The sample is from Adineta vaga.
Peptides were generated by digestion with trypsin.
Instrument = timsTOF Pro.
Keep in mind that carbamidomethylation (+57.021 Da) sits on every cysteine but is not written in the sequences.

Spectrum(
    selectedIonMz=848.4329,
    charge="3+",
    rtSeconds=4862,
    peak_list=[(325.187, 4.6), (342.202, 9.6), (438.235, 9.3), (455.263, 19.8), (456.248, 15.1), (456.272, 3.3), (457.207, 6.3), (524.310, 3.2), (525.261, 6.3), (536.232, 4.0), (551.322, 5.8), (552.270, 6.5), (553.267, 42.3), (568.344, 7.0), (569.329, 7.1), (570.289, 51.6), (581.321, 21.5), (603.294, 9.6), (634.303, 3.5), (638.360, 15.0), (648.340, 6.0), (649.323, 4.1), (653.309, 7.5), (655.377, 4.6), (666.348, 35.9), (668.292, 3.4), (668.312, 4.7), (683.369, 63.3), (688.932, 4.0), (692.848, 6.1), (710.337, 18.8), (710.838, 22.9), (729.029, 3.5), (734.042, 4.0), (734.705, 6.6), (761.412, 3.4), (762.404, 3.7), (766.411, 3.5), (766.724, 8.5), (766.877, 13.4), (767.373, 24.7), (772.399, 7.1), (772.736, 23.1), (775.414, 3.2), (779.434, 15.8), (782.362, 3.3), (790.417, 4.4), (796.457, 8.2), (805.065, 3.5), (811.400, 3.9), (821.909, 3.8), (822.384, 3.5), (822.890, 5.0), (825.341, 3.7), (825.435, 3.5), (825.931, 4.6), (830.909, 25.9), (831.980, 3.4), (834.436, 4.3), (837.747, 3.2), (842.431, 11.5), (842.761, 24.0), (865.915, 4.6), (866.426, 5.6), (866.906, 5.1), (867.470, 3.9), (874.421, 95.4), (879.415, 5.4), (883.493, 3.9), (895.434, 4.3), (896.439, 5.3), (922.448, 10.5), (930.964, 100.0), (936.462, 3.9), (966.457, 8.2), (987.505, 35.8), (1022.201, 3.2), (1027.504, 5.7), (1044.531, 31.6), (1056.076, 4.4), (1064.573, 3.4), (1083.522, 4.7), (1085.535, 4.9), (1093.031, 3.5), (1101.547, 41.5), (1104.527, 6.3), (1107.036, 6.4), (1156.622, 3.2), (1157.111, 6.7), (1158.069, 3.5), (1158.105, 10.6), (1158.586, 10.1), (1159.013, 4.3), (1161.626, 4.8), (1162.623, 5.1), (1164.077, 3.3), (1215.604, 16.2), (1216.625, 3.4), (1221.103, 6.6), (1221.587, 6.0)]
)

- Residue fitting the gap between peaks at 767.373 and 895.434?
  The residue mass of glutamine (Q) is 128.059, which matches the gap of 128.061.

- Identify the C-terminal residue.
  R (arginine).

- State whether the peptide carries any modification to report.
  Nope.

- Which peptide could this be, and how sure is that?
  LNINNLLSELNTTHAQVDQYSR (85%) / LNINLNLSELNTTHAQVDQYSR (15%)
The order of two neighbouring residues is in doubt.

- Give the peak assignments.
  553.267 = y4+, 668.292 = y5+, 767.373 = y6+, 895.434 = y7+, 966.457 = y8+, 552.270 = y9++, 653.309 = y11++, 710.337 = y12++, 766.877 = y13++, 1158.586 = y20++, 1215.604 = y21++, 455.263 = b4+, 822.384 = y14-H2O++, 822.890 = y14-NH3++, 865.915 = y15-H2O++, 922.448 = y16-H2O++, 1093.031 = y19-H2O++, 438.235 = b4-NH3+, 987.505 = b18-NH3++, 842.431 = p-H2O+++, 842.761 = p-NH3+++, 710.838 = y12++ isotope

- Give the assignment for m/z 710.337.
  The peak at m/z 710.337 belongs to y12++, i.e. the last 12 residues (NTTHAQVDQYSR), charge 2+.